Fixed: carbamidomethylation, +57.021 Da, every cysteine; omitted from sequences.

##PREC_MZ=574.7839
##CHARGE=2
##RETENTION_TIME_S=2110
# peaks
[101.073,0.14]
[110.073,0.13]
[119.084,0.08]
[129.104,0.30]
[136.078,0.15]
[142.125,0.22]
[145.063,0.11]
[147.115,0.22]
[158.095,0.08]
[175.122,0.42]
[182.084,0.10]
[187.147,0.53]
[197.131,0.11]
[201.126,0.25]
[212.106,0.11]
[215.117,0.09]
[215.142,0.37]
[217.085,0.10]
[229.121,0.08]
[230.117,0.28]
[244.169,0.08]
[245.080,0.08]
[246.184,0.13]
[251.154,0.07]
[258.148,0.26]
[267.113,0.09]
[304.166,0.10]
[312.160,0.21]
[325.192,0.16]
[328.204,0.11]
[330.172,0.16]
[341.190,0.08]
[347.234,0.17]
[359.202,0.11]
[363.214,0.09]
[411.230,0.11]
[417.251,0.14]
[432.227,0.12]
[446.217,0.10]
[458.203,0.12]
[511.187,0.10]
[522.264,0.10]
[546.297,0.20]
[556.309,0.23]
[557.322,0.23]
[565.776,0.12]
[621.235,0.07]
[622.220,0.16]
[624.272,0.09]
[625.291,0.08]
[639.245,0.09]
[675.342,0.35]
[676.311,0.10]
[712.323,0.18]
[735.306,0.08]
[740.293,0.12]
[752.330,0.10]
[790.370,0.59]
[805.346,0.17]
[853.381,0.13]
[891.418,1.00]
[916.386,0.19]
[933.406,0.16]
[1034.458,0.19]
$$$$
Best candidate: SGLTDEEIER (99%)
PTMs: none
Molecular formula: C46H77N13O21
Mass error: +15.3 ppm
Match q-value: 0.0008
Protein: Chaperone protein DnaK (dnaK, A0A1D2KP24)
Protein's organism: Brochothrix thermosphacta
Precursor neutral mass: 1147.553 Da
Residues the ladder does not order: S1-G2
Assigned peaks:
y1	175.122
y2	304.166
y3	417.251
y4	546.297
y5	675.342
y6	790.370
y7	891.418
y7++	446.217
b2	145.063
b3	258.148
b4	359.202
y1-NH3	158.095
y9-H2O++	522.264
b4-H2O	341.190
precursor-H2O++	565.776
int. LTD-H2O	312.160
int. LTD	330.172

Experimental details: Sample conditions: material: bacterial cells; medium: meat simulation medium; time: exponential growth phase. Digestion was done with trypsin. These are HCD spectra acquired on Q Exactive HF-X.